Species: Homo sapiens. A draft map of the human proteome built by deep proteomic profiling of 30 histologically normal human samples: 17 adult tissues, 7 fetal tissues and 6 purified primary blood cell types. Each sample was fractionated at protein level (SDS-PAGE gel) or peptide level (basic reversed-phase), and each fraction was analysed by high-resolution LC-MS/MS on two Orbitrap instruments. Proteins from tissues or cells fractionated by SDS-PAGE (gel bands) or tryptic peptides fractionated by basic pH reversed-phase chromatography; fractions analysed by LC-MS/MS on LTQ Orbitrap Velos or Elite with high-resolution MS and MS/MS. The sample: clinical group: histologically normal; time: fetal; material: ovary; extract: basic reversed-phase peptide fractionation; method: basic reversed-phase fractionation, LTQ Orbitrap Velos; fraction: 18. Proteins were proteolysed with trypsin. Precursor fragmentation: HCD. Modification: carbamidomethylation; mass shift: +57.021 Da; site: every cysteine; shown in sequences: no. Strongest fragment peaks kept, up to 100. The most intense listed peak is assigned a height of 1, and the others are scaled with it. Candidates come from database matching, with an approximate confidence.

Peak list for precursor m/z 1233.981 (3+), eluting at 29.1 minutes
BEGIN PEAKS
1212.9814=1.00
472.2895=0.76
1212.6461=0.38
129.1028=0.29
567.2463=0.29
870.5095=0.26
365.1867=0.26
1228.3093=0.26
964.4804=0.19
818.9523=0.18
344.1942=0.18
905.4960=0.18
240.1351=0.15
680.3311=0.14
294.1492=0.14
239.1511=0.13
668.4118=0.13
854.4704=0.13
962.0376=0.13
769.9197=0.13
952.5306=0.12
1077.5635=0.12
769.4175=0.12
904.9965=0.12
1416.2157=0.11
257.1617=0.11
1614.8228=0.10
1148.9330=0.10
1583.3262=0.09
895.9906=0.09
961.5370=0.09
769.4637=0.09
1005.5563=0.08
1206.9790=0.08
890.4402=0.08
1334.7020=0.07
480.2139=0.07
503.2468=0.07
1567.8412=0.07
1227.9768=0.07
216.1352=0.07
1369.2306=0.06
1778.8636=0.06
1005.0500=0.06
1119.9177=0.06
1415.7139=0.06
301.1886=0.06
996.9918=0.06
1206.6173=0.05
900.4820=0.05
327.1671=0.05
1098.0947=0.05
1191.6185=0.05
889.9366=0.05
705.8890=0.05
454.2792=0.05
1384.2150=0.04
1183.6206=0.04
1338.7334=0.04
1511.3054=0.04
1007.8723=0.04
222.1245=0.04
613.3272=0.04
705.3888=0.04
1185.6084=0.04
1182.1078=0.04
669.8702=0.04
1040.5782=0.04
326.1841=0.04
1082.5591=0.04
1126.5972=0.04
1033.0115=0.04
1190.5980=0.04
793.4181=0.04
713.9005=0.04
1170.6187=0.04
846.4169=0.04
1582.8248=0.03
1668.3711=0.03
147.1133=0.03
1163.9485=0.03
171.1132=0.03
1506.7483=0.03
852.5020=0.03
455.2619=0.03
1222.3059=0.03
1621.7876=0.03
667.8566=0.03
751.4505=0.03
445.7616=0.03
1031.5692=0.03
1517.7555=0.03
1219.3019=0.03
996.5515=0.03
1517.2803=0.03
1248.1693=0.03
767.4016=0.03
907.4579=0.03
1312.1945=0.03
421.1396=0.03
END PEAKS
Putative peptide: KQSKPVTTPEEIAQVATISANGDKEIGNIISDAM[Oxidation]K [99%]
Mods: oxidation on M34 | Elemental formula: C157H267N43O57S | Theoretical neutral mass: 3698.9037 Da | Share of listed intensity explained: 86% | Source protein: 60 kDa heat shock protein, mitochondrial (HSPD1, P10809) | Protein's organism: Homo sapiens
Peak assignments:
129.1028 y1-H2O
147.1133 y1
171.1132 VA internal
216.1352 SK internal
239.1511 b2-H2O
240.1351 b2-NH3
257.1617 b2
294.1492 y2
301.1886 y3-CH4SO
326.1841 b3-H2O
327.1671 b3-NH3
344.1942 b3
365.1867 y3
421.1396 SDAM[Oxidation] internal
454.2792 b4-H2O
455.2619 b4-NH3
472.2895 b4
480.2139 y4
503.2468 y5-CH4SO
567.2463 y5
613.3272 b11++
667.8566 y12++
668.4118 b6
669.8702 b12++
680.3311 y6
705.3888 b13++
705.8890 b13++ M+1
751.4505 b7-H2O
769.4175 b14++
769.4637 b7
769.9197 b14++ M+1
793.4181 y7
818.9523 b15++
846.4169 y16++
852.5020 b8-H2O
854.4704 b16++
870.5095 b8
889.9366 y17++
890.4402 y8-NH3
895.9906 b17-H2O++
900.4820 y9-CH4SO
904.9965 b17++
905.4960 b17++ M+1
907.4579 y8
952.5306 b18-H2O++
961.5370 b18++
962.0376 b18++ M+1
964.4804 y9
1005.0500 b19++
1005.5563 b19++ M+1
1031.5692 b20-H2O++
1040.5782 b20++
1077.5635 y10
1183.6206 b23++
1206.6173 y11
1212.6461 precursor-CH4SO+++
1212.9814 precursor-CH4SO+++ M+1
1227.9768 precursor-H2O+++
1228.3093 precursor-NH3+++
1312.1945 b25++
1334.7020 y12
1338.7334 b12
1415.7139 y27++
1416.2157 y27++ M+1
1506.7483 y14
1582.8248 y31-CH4SO++
1583.3262 y31-CH4SO++ M+1
1614.8228 y31++
1668.3711 b32++
1778.8636 y17